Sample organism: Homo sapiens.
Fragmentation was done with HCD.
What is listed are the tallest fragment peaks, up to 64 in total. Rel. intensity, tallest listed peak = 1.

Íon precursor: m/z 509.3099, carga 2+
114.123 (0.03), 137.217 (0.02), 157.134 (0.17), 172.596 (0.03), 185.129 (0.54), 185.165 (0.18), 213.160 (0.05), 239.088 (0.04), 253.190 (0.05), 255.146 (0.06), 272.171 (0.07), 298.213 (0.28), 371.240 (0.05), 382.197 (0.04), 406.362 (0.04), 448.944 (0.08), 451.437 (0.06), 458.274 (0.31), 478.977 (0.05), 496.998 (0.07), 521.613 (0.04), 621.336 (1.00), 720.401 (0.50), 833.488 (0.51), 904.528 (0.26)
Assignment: IALVYSVPR
Estimated probability: 99%
Modified residues: none
Formula: C48H80N12O12
From protein: Thioredoxin-related transmembrane protein 2 (TMX2, Q9Y320)
Taxon: Homo sapiens
Precursor neutral mass: 1016.605 Da
Annotation:
- y2, 272.17
- y3, 371.24
- y4, 458.27
- y5, 621.34
- y6, 720.40
- y7, 833.49
- y8, 904.53
- b2, 185.13
- b3, 298.21
- y2-NH3, 255.15
- a2, 157.13
- int. LV-CO, 185.17
- int. LV, 213.16